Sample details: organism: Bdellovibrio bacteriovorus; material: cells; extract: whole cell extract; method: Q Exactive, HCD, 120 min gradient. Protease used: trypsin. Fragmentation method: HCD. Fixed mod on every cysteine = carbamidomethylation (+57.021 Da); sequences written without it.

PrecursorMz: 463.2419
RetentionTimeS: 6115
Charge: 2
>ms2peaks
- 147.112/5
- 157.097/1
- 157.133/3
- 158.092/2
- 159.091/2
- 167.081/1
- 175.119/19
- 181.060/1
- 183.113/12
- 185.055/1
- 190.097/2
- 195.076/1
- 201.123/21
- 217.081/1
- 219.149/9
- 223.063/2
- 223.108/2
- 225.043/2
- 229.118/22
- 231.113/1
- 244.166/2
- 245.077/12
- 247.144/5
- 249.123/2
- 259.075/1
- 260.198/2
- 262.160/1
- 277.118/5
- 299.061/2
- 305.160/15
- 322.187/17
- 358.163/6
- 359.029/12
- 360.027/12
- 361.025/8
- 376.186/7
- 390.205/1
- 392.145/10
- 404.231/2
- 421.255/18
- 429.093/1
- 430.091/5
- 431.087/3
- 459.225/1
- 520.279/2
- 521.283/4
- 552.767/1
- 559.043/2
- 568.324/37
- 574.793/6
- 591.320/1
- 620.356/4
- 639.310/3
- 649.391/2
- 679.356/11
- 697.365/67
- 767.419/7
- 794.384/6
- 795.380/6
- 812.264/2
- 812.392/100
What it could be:
1. IDEFVFR, probable
2. LDEFVFR, outside chance
The I/L forms fit the peaks equally well.
Modifications: none | Mass error: -1.4 ppm | Share of listed intensity explained: 75% | Backbone bonds with an ion: 6 of 6 | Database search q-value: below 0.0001
Peak annotations for the leading candidate:
158.092,y1-NH3
175.119,y1
201.123,a2
217.081,int. DE-CO
219.149,int. FV-CO
229.118,b2
245.077,int. DE
247.144,int. FV
249.123,int. EF-CO
277.118,int. EF
305.160,y2-NH3
322.187,y2
358.163,b3
376.186,int. EFV
392.145,int. DEF
404.231,y3-NH3
421.255,y3
568.324,y4
679.356,y5-H2O
697.365,y5
794.384,y6-H2O
812.392,y6